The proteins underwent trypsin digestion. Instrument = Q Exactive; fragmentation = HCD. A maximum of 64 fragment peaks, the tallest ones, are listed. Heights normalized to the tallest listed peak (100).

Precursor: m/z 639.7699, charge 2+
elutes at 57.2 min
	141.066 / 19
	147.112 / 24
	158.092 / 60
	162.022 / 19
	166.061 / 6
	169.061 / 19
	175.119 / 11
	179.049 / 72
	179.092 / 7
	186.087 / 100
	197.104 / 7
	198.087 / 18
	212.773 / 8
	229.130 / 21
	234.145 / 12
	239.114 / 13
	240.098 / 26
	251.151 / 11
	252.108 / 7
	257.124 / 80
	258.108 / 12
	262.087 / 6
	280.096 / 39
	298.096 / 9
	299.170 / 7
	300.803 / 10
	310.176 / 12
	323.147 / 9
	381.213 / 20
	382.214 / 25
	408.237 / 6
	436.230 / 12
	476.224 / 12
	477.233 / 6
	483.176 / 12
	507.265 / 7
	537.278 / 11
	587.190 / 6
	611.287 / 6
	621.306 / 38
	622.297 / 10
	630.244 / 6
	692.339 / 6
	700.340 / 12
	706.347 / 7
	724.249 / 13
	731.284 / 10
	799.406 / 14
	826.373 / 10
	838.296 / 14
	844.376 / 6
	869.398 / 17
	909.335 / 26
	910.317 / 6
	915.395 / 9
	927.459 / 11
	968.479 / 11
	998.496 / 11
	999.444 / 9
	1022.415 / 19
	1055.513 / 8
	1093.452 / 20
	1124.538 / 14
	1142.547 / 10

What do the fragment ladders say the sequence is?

Precursor: m/z 639.7699; charge: 2+; neutral mass: 1277.525 Da.

Take water plus a proton (19.018) as the start and read the y series from the C-terminus:
y1 179.049: +160.031 = C(+57.02)
y2 280.096: +101.047 = T
y4 587.190: +307.094 = a gap, perhaps C(+57.02) + F
y5 724.249: +137.059 = H
y6 838.296: +114.047 = N
y7 909.335: +71.039 = A
y8 1022.415: +113.080 = L/I
y9 1093.452: +71.037 = A
Interval from the last y ion to the full peptide (MH+): 185.08 = a gap, perhaps A + N, or G + Q

b fragments, read from the N-terminus, starting with one proton (1.007):
b2 186.087: +185.080 = a gap, perhaps A + N, or G + Q
b3 257.124: +71.037 = A
b? 692.339: +435.215 = an unread stretch
b? 999.444: +307.105 = a gap, perhaps C(+57.02) + F
Final b -> MH+ less water: 261.08 = a gap, perhaps C(+57.02) + T, or M(+15.99) + N

These singly charged ions give only part of the sequence: <185.080>ALANH<307.105>TC(+57.02). I and L are not distinguished.

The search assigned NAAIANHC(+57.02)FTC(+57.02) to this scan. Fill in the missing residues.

Gap 185.080 -> NA (185.080)
Gap 307.105 -> C(+57.02)F (307.099)
The peptide's calculated mass is 1277.528 Da.

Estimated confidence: 99%
Marked peaks:
  158.092 a2
  169.061 b2-NH3
  179.049 y1
  186.087 b2
  229.130 a3
  239.114 b3-H2O
  240.098 b3-NH3
  252.108 NH internal
  257.124 b3
  262.087 y2-H2O
  280.096 y2
  298.096 HC(+57.02) internal
  299.170 IAN internal
  323.147 ANH internal
  436.230 IANH internal
  483.176 ANHC(+57.02) internal
  537.278 b6-H2O
  587.190 y4
  692.339 b7
  724.249 y5
  838.296 y6
  909.335 y7
  999.444 b9
  1022.415 y8
  1093.452 y9